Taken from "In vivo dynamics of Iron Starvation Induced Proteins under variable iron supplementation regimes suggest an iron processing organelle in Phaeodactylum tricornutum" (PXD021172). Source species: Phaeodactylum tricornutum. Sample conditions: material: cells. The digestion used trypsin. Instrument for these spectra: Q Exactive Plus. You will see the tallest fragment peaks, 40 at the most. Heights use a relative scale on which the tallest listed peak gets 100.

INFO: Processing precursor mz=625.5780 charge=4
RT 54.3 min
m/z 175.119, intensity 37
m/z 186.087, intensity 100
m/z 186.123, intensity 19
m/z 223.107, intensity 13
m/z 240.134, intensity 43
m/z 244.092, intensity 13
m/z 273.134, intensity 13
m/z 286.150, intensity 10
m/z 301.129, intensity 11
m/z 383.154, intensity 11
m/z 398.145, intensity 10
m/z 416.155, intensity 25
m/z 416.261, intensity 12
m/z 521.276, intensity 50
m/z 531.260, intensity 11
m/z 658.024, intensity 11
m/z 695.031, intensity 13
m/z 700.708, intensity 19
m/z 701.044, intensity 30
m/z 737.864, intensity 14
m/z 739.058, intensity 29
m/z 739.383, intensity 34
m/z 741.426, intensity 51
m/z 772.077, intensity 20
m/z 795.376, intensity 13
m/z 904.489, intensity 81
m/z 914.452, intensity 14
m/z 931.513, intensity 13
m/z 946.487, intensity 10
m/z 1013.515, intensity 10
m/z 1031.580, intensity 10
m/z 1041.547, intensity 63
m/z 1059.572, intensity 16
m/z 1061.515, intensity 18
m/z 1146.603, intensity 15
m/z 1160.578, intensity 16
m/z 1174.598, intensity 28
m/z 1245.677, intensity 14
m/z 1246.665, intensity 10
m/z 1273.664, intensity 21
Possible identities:
1. ANVDQAARPFQFIHYDPIIQR (90%)
Mods: none | Elemental formula: C114H171N33O31 | Theoretical neutral mass: 2498.2819 Da | Bonds covered: 9 of 20 | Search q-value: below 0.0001 | Precursor neutral mass: 2498.283 Da | Order not shown by the fragments: A1-N2, A6-I13, D16-I18, I19-Q20
Peak labels: 175.12 -> y1 | 186.09 -> b2 | 244.09 -> internal-DQ | 273.13 -> internal-HY-CO | 286.15 -> y2-NH3 | 301.13 -> internal-HY | 383.15 -> b4-NH3 | 416.16 -> internal-HYD | 416.26 -> y3 | 521.28 -> y8(2+) | 658.02 -> y16(3+) | 700.71 -> y17(3+) | 701.04 -> y17(3+) 13C | 739.06 -> y18(3+) | 741.43 -> y6 | 772.08 -> y19(3+) | 904.49 -> y7 | 1041.55 -> y8